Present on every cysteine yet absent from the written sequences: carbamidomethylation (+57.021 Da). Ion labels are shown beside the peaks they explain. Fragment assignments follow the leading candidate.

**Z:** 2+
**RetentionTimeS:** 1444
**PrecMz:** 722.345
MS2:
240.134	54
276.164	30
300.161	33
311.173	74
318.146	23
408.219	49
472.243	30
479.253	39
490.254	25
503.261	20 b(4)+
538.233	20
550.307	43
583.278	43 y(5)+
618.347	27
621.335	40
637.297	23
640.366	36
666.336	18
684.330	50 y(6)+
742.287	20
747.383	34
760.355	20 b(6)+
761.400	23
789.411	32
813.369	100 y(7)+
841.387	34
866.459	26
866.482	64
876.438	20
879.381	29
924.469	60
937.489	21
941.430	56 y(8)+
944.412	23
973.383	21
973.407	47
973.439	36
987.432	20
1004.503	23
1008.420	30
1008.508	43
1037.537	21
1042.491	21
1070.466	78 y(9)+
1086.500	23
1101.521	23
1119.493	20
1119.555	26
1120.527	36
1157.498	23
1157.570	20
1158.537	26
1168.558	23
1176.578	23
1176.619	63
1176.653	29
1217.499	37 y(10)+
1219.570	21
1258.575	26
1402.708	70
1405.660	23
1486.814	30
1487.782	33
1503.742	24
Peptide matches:
#1 LLM(ox)EQETSAYSR (99%)
Modified residues: oxidation on M3; Elemental formula: C60H98N16O23S; Matched intensity: 19%; Bond coverage: 6 of 11; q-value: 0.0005

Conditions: This sample is of Mus musculus origin. Peptides were generated by digestion with trypsin. MS/MS acquired on TripleTOF 5600.